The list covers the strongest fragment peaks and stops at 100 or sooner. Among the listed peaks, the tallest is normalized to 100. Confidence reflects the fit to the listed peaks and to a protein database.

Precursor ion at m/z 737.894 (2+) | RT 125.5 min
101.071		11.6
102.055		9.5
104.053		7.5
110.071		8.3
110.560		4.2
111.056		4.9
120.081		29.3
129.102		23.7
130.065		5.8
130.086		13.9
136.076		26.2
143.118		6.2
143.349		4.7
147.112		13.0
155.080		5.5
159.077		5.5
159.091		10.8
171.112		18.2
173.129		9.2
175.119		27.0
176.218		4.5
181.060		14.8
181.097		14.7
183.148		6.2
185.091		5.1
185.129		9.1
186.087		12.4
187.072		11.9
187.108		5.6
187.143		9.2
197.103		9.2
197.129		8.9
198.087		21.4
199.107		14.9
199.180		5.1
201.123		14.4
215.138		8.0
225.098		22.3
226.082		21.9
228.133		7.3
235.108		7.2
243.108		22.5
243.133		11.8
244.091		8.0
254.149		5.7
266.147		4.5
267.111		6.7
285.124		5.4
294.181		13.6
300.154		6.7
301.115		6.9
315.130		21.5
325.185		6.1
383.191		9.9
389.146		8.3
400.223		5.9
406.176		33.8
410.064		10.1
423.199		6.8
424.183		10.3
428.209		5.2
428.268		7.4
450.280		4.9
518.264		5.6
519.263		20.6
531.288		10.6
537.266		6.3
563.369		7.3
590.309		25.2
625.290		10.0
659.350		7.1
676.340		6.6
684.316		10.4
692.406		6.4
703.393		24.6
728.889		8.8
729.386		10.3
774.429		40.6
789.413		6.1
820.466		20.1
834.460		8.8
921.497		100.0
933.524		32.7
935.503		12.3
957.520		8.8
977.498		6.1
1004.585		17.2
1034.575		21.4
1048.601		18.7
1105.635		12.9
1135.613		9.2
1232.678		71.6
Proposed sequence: QNPTIFALALC(+57.02)AR (99%)
Monoisotopic mass: 1473.7762 Da
Bond coverage: 9 of 12
Source protein: TROVE domain-containing protein (DPMN_110371, A0A9D4KCI8)
Residues: 128-140
Ion assignments:
a1	101.071
imm F	120.081
y1	175.119
b2-H2O	225.098
b2-NH3	226.082
b2	243.108
b4-H2O	423.199
b4-NH3	424.183
y4	519.263
b5-NH3	537.266
y5	590.309
y6	703.393
prec-H2O++	728.889
prec-NH3++	729.386
y7	774.429
y8	921.497
y9	1034.575
y10	1135.613
y11	1232.678

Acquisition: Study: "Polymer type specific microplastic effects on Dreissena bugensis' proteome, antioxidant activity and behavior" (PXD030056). The sample was sourced from Dreissena rostriformis bugensis. The sample: material: digestive gland. Cleavage enzyme: trypsin. For these measurements the instrument was Q Exactive HF-X.